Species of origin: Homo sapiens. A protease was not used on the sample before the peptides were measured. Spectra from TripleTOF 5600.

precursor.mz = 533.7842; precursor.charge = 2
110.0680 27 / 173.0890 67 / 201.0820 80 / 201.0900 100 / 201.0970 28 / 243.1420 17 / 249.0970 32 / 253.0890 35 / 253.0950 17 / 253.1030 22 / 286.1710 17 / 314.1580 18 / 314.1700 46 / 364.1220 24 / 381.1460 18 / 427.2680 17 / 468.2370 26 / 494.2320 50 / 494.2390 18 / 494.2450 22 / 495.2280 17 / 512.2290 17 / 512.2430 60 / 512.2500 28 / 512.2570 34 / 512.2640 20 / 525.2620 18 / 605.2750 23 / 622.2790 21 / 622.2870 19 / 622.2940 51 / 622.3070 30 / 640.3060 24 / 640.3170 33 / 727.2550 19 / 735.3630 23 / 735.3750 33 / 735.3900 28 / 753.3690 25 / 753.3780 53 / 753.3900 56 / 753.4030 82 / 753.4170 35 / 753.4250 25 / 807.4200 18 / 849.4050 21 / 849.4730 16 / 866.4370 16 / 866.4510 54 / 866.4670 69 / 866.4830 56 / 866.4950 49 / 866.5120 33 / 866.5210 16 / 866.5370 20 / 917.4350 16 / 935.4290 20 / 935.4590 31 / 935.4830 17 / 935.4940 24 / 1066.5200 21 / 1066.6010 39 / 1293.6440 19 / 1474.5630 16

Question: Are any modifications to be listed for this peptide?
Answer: No reportable modification.

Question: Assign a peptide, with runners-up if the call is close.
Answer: AEIIQHDQL - very likely; else AELLQDHQL - long shot
The fragments do not clearly separate these candidates.

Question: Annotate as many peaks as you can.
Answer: {"173.09": "a2", "201.09": "b2", "243.14": "y2-NH3", "286.17": "a3", "314.17": "b3", "381.15": "int QHD", "427.27": "b4", "468.24": "b8 2+", "494.24": "y4-H2O", "495.23": "y4-NH3", "512.24": "y4", "525.26": "parent-NH3 2+", "622.29": "y5-H2O", "640.31": "y5", "735.38": "y6-H2O", "753.39": "y6", "807.42": "b7", "849.47": "y7-NH3", "866.47": "y7", "917.44": "b8-H2O", "935.46": "b8"}

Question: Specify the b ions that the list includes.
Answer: b2, b3, b4, b7 and b8.